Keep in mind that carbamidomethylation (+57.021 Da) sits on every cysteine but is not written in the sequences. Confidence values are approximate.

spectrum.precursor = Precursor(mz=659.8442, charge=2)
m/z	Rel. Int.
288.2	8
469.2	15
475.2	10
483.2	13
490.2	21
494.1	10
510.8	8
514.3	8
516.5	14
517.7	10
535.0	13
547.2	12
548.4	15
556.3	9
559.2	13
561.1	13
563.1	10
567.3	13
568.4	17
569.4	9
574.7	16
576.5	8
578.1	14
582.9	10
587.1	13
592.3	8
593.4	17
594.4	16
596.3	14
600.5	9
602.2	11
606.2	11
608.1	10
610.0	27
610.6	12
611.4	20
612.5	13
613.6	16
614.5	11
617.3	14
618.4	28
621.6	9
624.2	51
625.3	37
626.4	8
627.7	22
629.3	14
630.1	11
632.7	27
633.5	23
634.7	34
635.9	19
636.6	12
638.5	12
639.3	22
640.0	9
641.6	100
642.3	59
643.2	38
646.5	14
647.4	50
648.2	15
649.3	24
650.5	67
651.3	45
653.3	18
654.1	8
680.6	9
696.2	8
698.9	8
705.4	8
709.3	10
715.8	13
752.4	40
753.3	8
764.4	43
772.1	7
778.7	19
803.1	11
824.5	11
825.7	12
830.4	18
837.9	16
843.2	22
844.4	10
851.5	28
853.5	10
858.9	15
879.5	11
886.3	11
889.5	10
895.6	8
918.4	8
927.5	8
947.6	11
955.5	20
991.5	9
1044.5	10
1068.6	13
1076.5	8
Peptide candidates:
1) SYLMDLIHAQK, probability 90%
Precursor error: -1.0 ppm | Intensity explained: 10% | Observed mass: 1317.674 Da
Annotation: {"483.2": "y4", "592.3": "b5-H2O", "596.3": "y5", "650.5": "prec-H2O++", "705.4": "b6-H2O", "709.3": "y6", "824.5": "y7", "955.5": "y8 or b8-H2O", "1044.5": "b9", "1068.6": "y9"}

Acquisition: Digestion enzyme: trypsin. Ion dissociation was performed by CID. The fragment scans are low resolution (about ±0.5 m/z).